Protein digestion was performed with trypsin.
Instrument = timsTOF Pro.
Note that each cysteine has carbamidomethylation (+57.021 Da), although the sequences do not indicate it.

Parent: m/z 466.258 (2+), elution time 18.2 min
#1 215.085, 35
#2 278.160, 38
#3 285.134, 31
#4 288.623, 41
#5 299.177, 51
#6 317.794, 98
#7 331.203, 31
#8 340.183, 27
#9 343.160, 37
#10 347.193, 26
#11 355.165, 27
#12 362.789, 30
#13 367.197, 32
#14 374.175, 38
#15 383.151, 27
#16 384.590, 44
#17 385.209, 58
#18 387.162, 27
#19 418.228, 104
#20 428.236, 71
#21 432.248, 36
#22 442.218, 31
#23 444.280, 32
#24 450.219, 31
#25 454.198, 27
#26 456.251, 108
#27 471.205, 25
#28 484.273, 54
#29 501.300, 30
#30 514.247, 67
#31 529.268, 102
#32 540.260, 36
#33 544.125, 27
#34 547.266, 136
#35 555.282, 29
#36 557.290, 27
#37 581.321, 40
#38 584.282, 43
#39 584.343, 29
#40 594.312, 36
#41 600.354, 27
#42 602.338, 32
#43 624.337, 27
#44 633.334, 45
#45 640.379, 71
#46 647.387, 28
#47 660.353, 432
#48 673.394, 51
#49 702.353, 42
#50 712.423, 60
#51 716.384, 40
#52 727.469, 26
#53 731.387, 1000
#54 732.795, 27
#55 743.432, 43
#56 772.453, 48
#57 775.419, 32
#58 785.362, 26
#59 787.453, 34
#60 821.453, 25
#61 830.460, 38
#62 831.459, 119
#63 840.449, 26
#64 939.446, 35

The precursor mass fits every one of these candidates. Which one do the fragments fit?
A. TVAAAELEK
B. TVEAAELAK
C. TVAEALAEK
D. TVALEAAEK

The answer is D, TVALEAAEK.

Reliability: very strong, 99%
Peak identities:
y3 347.193
int(ALEA) 385.209
y4 418.228
y5-H2O 529.268
y5 547.266
y6 660.353
y7 731.387
y8 830.460